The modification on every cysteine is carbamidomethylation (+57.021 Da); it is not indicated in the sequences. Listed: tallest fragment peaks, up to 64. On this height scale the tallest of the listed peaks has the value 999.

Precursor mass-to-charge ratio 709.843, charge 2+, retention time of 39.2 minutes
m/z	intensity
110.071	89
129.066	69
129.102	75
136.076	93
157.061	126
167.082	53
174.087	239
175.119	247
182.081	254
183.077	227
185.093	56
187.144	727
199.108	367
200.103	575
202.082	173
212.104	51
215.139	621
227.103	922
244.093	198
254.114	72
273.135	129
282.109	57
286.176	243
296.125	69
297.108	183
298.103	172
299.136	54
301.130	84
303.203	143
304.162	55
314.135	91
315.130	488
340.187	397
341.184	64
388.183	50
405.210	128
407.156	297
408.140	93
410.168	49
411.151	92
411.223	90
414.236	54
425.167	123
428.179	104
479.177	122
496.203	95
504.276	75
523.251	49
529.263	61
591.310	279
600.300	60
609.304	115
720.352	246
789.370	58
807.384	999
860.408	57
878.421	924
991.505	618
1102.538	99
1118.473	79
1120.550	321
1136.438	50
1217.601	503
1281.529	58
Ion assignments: 167.082 is SP-18 internal | 174.087 is a(2) | 175.119 is y(1) | 185.093 is SP internal | 199.108 is PE-28 internal | 202.082 is b(2) | 227.103 is PE internal | 282.109 is b(3)-17 | 296.125 is SPE-18 internal | 299.136 is b(3) | 304.162 is y(2) | 314.135 is SPE internal | 340.187 is PEL internal | 388.183 is y(3)-17 | 405.210 is y(3) | 410.168 is b(4)-18 | 411.151 is b(4)-17 | 411.223 is PELA internal | 428.179 is b(4) | 504.276 is y(4) | 523.251 is b(5)-18 | 591.310 is y(5) | 600.300 is y(11)-18^2+ | 609.304 is y(11)^2+ | 720.352 is y(6) | 789.370 is y(7)-18 | 807.384 is y(7) | 860.408 is y(8)-18 | 878.421 is y(8) | 991.505 is y(9) | 1102.538 is y(10)-18 | 1120.550 is y(10) | 1217.601 is y(11)
Call: NSPELASESVTQ(+0.98)R
Assignment confidence: 99%
Modifications: deamidation on Q12 | Theoretical neutral mass: 1417.6685 Da | Explained intensity: 57% | Protein: Supervillin (SVIL, O95425) | Location: 318-330 | Neutral mass: 1417.671 Da | Stretches of unproven order: N1-S2

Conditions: This sample is of Homo sapiens origin. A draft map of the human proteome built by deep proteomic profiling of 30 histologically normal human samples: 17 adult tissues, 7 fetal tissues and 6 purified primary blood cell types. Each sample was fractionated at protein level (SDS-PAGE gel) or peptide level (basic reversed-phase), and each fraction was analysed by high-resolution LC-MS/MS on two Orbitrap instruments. Recorded for this sample: clinical group: histologically normal; time: adult; material: gallbladder; extract: basic reversed-phase peptide fractionation; method: basic reversed-phase fractionation, LTQ Orbitrap Elite; fraction: 13. Proteolysis was carried out with trypsin. Fragmentation by HCD.